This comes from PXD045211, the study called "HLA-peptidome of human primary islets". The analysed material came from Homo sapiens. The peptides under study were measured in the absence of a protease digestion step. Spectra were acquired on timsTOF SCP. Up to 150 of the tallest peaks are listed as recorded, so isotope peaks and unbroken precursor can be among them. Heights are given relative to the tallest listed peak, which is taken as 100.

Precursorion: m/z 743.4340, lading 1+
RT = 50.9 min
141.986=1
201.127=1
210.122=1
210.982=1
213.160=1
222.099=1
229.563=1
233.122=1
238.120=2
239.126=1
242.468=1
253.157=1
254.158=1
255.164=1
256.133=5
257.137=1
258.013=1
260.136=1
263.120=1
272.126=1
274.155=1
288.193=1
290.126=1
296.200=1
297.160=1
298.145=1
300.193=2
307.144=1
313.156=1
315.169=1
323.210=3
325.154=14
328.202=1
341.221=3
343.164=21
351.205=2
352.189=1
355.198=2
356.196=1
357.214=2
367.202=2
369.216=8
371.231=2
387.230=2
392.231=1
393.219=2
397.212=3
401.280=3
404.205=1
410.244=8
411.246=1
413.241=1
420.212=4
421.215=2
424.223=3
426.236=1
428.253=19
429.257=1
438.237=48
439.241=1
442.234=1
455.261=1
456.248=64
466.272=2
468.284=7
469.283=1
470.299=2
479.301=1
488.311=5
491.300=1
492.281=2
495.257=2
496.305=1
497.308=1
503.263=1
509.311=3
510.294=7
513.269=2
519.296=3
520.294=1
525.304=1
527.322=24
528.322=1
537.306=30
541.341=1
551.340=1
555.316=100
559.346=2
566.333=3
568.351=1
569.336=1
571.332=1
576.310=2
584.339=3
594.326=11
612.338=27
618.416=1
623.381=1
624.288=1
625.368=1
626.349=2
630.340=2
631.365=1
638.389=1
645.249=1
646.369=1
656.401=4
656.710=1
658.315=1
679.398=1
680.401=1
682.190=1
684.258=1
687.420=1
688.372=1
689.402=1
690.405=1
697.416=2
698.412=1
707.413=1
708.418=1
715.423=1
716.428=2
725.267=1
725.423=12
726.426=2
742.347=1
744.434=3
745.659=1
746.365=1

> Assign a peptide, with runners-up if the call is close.
SPASLVGL
Probability correct: 0.99
Next best: -

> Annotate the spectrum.
201.13 -> int. SL, 213.16 -> int. LV, 256.13 -> b3, 257.14 -> b3+i, 288.19 -> y3, 300.19 -> int. SLV, 315.17 -> a4, 325.15 -> b4-H2O, 343.16 -> b4, 357.21 -> int. SLVG, 369.22 -> int. PASL, 371.23 -> int. ASLV, 401.28 -> y4, 428.25 -> a5, 429.26 -> a5+i, 438.24 -> b5-H2O, 439.24 -> b5-H2O+i, 456.25 -> b5, 468.28 -> int. PASLV, 469.28 -> int. PASLV+i, 470.30 -> y5-H2O, 488.31 -> y5, 525.30 -> int. PASLVG, 527.32 -> a6, 528.32 -> a6+i, 537.31 -> b6-H2O, 541.34 -> y6-H2O, 555.32 -> b6, 559.35 -> y6, 584.34 -> a7, 594.33 -> b7-H2O, 612.34 -> b7, 638.39 -> y7-H2O, 656.40 -> y7, 725.42 -> parent-H2O, 726.43 -> parent-H2O+i